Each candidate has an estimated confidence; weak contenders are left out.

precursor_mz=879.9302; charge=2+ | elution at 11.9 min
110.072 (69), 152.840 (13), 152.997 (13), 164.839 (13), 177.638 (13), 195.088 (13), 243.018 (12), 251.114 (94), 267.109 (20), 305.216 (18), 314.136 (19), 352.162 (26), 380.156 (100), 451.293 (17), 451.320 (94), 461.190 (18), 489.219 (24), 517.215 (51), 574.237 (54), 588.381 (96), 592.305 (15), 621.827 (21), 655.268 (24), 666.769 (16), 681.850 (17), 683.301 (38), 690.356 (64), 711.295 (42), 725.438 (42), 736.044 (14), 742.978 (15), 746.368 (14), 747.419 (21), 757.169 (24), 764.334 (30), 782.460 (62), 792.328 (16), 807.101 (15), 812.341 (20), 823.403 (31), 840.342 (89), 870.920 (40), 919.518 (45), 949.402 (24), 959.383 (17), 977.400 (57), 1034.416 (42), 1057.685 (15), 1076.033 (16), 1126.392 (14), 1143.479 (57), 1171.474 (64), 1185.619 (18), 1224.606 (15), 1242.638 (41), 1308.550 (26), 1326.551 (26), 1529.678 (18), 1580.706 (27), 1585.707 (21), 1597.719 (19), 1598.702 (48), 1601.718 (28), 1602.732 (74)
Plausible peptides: {"[+42.0106]-AHEHGHEHGHHK[+304.2071]": 0.99}
Theoretical neutral mass: 1757.8419 Da; Precursor error: +2.2 ppm; Share of listed intensity explained: 70%; Backbone bonds with an ion: 11 of 11; Protein: NADH dehydrogenase [ubiquinone] 1 beta subcomplex subunit 3 (NDUFB3, O43676); Precursor neutral mass: 1757.846 Da; Order taken from the database: none
Labelled peaks: b3+ 380.156, y2+ 588.381, y1+ 451.320, b2+ 251.114, b7+ 840.342, immonium H 110.072, y9++ 690.356, b10+ 1171.474, y4+ 782.460, b8+ 977.400, a10+ 1143.479, b5+ 574.237, b4+ 517.215, y5+ 919.518, b6+ 711.295, y3+ 725.438, b9+ 1034.416, y8+ 1242.638, precursor-H2O++ 870.920, a6+ 683.301, y11++ 823.403, a3+ 352.162, a4+ 489.219, a8+ 949.402, y8++ 621.827, a7+ 812.341, internal-HE 267.109, cleaved tag 305.216, internal-HEHG 461.190, y7+ 1185.619, b8-H2O+ 959.383, y10-NH3++ 746.368, internal-HG 195.088

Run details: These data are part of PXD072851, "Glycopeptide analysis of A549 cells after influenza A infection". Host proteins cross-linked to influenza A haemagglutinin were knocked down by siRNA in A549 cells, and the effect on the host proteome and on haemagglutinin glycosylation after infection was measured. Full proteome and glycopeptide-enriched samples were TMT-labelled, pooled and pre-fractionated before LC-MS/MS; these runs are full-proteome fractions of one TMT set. Sample conditions: organism: Homo sapiens; influenza A virus; strain: A549; material: cells; fraction: F13. Digest: trypsin. The technique used to fragment the peptides was HCD.